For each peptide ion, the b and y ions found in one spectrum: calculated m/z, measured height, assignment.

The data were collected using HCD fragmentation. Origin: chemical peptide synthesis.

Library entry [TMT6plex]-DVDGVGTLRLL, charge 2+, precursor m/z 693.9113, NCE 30
245.186 ... 4 "y2"
345.197 ... 27 "b1"
401.287 ... 1 "y3"
444.266 ... 11 "b2"
514.371 ... 2 "y4"
559.292 ... 100 "b3"
571.822 ... 29 "b9^2"
616.314 ... 4 "b4"
628.364 ... 10 "b10^2"
771.509 ... 1 "y7"
772.404 ... 3 "b6"
828.530 ... 82 "y8"
873.452 ... 4 "b7"
943.557 ... 10 "y9"
986.536 ... 2 "b8"
1042.625 ... 10 "y10"

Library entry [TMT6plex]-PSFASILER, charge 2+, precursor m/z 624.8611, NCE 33
175.119 ... 100 "y1"
304.162 ... 3 "y2"
414.255 ... 11 "b2"
417.246 ... 4 "y3"
561.323 ... 13 "b3"
617.362 ... 11 "y5"
632.361 ... 14 "b4"
688.399 ... 10 "y6"
719.393 ... 23 "b5"
832.477 ... 30 "b6"
835.467 ... 9 "y7"
922.499 ... 8 "y8"
945.561 ... 18 "b7"
1074.603 ... 29 "b8"

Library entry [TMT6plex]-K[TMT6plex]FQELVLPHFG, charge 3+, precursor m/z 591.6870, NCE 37
223.108 ... 5 "y2"
294.218 ... 1 "b1^2"
360.167 ... 4 "y3"
367.752 ... 1 "b2^2"
431.781 ... 4 "b3^2"
457.219 ... 4 "y4"
496.302 ... 32 "b4^2"
552.845 ... 69 "b5^2"
602.379 ... 100 "b6^2"
658.921 ... 47 "b7^2"
1104.682 ... 1 "b5"
1203.750 ... 2 "b6"

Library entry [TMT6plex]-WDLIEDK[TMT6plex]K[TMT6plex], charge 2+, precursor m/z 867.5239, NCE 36
376.276 ... 30 "y1"
416.250 ... 24 "b1"
489.305 ... 4 "y4^2"
531.276 ... 85 "b2"
602.389 ... 25 "y6^2"
644.361 ... 33 "b3"
659.903 ... 9 "y7^2"
679.890 ... 4 "b7^2"
733.534 ... 100 "y2"
757.445 ... 18 "b4"
848.561 ... 22 "y3"
886.487 ... 15 "b5"
977.603 ... 29 "y4"
1001.514 ... 57 "b6"
1090.687 ... 20 "y5"
1203.771 ... 37 "y6"
1318.798 ... 20 "y7"
1358.772 ... 6 "b7"

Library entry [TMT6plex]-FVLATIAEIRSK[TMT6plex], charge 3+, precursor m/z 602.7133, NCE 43
310.208 ... 5 "y3^2"
366.750 ... 100 "y4^2"
376.276 ... 21 "y1"
377.239 ... 64 "b1"
431.271 ... 3 "y5^2"
463.308 ... 55 "y2"
466.790 ... 3 "y6^2"
476.307 ... 50 "b2"
523.332 ... 4 "y7^2"
573.856 ... 7 "y8^2"
589.391 ... 44 "b3"
609.374 ... 15 "y9^2"
619.409 ... 4 "y3"
660.428 ... 43 "b4"
665.916 ... 25 "y10^2"
672.416 ... 5 "b10^2"
715.451 ... 37 "y11^2"
732.493 ... 11 "y4"
761.476 ... 42 "b5"
861.536 ... 4 "y5"
874.560 ... 7 "b6"
932.573 ... 10 "y6"
945.597 ... 9 "b7"
1045.657 ... 7 "y7"
1074.640 ... 8 "b8"
1146.704 ... 10 "y8"
1217.741 ... 12 "y9"
1330.826 ... 7 "y10"
1429.894 ... 2 "y11"

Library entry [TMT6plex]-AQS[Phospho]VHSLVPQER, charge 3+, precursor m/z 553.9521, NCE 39
175.119 ... 64 "y1"
265.140 ... 2 "y4^2"
301.207 ... 7 "b1"
304.162 ... 12 "y2"
429.266 ... 14 "b2"
432.220 ... 3 "y3"
483.262 ... 15 "y8^2"
529.273 ... 95 "y4"
628.341 ... 39 "y5"
741.425 ... 41 "y6"
828.457 ... 100 "y7"
965.516 ... 5 "y8"

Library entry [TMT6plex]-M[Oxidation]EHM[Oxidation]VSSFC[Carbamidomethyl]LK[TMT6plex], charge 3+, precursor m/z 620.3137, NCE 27
322.157 ... 32 "b3^2"
325.199 ... 13 "y3^2"
376.276 ... 72 "y1"
395.675 ... 100 "b4^2"
398.733 ... 8 "y4^2"
442.249 ... 3 "y5^2"
445.209 ... 67 "b5^2"
485.765 ... 2 "y6^2"
488.725 ... 50 "b6^2"
489.360 ... 48 "y2"
506.248 ... 2 "b2"
532.241 ... 21 "b7^2"
535.299 ... 3 "y7^2"
605.775 ... 5 "b8^2"
608.817 ... 5 "y8^2"
643.307 ... 19 "b3"
649.390 ... 75 "y3"
685.791 ... 13 "b9^2"
796.459 ... 27 "y4"
883.491 ... 30 "y5"
889.411 ... 2 "b5"
970.523 ... 36 "y6"
1069.591 ... 10 "y7"

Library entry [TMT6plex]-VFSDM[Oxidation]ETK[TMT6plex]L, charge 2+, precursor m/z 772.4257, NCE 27
329.239 ... 95 "b1"
476.307 ... 41 "b2"
489.360 ... 17 "y2"
563.339 ... 12 "b3"
590.407 ... 29 "y3"
608.310 ... 17 "y8^2"
678.366 ... 100 "b4"
706.878 ... 81 "b8^2"
719.450 ... 13 "y4"
866.485 ... 60 "y5"
954.444 ... 17 "b6"
981.512 ... 9 "y6"
1068.544 ... 19 "y7"
1215.613 ... 49 "y8"

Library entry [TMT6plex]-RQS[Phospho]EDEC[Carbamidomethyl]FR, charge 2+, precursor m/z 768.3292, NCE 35
175.119 ... 39 "y1"
322.187 ... 10 "y2"
386.271 ... 37 "b1"
463.203 ... 6 "b5^2"
482.218 ... 26 "y3"
514.330 ... 10 "b2"
527.724 ... 3 "b6^2"
607.739 ... 3 "b7^2"
611.261 ... 100 "y4"
726.288 ... 22 "y5"
855.330 ... 16 "y6"
925.398 ... 16 "b5"
1022.328 ... 3 "y7"
1054.440 ... 3 "b6"

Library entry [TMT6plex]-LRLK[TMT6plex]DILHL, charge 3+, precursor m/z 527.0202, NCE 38
132.102 ... 5 "y1"
269.161 ... 56 "y2"
343.254 ... 3 "b1"
382.245 ... 7 "y3"
484.311 ... 3 "y6^2"
485.352 ... 2 "b4^2"
495.329 ... 10 "y4"
499.355 ... 2 "b2"
542.866 ... 100 "b5^2"
599.408 ... 38 "b6^2"
618.903 ... 2 "y8^2"
655.950 ... 58 "b7^2"
724.479 ... 6 "b8^2"
1084.724 ... 2 "b5"

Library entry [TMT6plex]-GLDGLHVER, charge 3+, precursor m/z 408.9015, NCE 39
175.119 ... 94 "y1"
270.648 ... 100 "y4^2"
287.192 ... 29 "b1"
304.162 ... 40 "y2"
327.190 ... 3 "y5^2"
355.701 ... 4 "y6^2"
400.276 ... 29 "b2"
411.737 ... 2 "b6^2"
413.214 ... 4 "y7^2"
515.303 ... 81 "b3"
540.289 ... 39 "y4"
572.324 ... 73 "b4"
653.373 ... 2 "y5"
685.408 ... 15 "b5"
710.394 ... 5 "y6"
825.421 ... 4 "y7"

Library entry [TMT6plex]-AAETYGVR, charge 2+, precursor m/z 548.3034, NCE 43
175.119 ... 100 "y1"
274.187 ... 6 "y2"
301.207 ... 35 "b1"
331.209 ... 11 "y3"
372.244 ... 27 "b2"
494.272 ... 11 "y4"
501.287 ... 58 "b3"
595.320 ... 32 "y5"
602.335 ... 66 "b4"
724.362 ... 7 "y6"
765.398 ... 19 "b5"
795.400 ... 18 "y7"
822.419 ... 54 "b6"

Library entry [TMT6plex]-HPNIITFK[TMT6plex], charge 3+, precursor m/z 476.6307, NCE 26
262.176 ... 2 "y2^2"
289.666 ... 80 "b3^2"
312.700 ... 3 "y3^2"
346.208 ... 89 "b4^2"
367.229 ... 24 "b1"
369.242 ... 1 "y4^2"
376.276 ... 22 "y1"
402.750 ... 10 "b5^2"
453.274 ... 5 "b6^2"
523.344 ... 38 "y2"
531.331 ... 3 "y7^2"
578.325 ... 15 "b3"
624.392 ... 100 "y3"
691.409 ... 24 "b4"
737.476 ... 25 "y4"
804.493 ... 5 "b5"
850.560 ... 4 "y5"